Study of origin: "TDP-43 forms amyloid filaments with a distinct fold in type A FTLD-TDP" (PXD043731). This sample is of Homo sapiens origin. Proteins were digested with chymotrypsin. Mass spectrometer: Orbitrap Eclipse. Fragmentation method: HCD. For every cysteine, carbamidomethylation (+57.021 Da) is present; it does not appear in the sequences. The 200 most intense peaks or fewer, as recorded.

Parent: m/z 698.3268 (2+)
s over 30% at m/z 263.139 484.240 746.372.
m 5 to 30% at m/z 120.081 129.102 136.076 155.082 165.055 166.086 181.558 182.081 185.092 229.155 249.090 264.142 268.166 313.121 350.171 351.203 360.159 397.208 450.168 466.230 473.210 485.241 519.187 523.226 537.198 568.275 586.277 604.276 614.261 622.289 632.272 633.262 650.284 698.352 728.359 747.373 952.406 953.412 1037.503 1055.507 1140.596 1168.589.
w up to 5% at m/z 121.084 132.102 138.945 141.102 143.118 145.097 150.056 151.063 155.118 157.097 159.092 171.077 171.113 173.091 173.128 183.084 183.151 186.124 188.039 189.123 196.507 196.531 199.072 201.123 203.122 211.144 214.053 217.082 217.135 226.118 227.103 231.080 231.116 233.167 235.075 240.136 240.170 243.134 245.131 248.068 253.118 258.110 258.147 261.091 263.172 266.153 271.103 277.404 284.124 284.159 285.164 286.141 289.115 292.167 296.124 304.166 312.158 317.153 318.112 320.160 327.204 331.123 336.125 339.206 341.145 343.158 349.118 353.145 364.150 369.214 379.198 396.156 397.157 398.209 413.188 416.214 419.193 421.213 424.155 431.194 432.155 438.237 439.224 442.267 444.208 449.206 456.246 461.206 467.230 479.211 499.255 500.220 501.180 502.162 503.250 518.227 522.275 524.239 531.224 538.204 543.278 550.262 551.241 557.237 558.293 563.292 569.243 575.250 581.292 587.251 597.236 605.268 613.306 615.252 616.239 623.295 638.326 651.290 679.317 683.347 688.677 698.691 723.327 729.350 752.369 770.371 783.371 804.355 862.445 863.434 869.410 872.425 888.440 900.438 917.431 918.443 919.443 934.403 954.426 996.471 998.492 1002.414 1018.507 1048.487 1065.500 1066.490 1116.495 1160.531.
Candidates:
- TM(ox)SNSIPGIESPF	firm
Modified residues: oxidation on M2
Molecular formula: C60H94N14O22S
Calculated monoisotopic mass: 1394.6388 Da
Precursor error: +0.2 ppm
Matched intensity: 46%
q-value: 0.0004
Source protein: X-ray repair cross-complementing protein 5 (XRCC5, P13010)
Position in protein: 19-31
Precursor neutral mass: 1394.639 Da
Fragment assignments: 263.139 is y2 | 746.372 is y7 | 484.240 is internal PGIES | 350.171 is y3 | 397.208 is internal PGIE | 249.090 is b2 | 747.373 is y7 13C | 632.272 is b6-18 | 622.289 is a6 | 264.142 is y2 13C | 519.187 is b5-18 | 537.198 is b5 | 268.166 is internal IPG | 166.086 is y1 | 185.092 is b2-64 | 650.284 is b6 | 450.168 is b4 | 728.359 is y7-18 | 633.262 is b6-17 | 120.081 is imm. F | 485.241 is internal PGIES 13C | 804.355 is b8 | 398.209 is internal PGIE 13C | 349.118 is internal M(ox)SN | 432.155 is b4-18 | 1116.495 is b11-17 | 581.292 is internal PGIESP | 271.103 is internal SNS-18 | 461.206 is y4-18 | 336.125 is b3 | 318.112 is b3-18 | 231.080 is b2-18 | 538.204 is b5 13C | 651.290 is b6 13C | 623.295 is a6 13C | 289.115 is internal SNS | 245.131 is y2-18 | 479.211 is y4 | 121.084 is imm. F 13C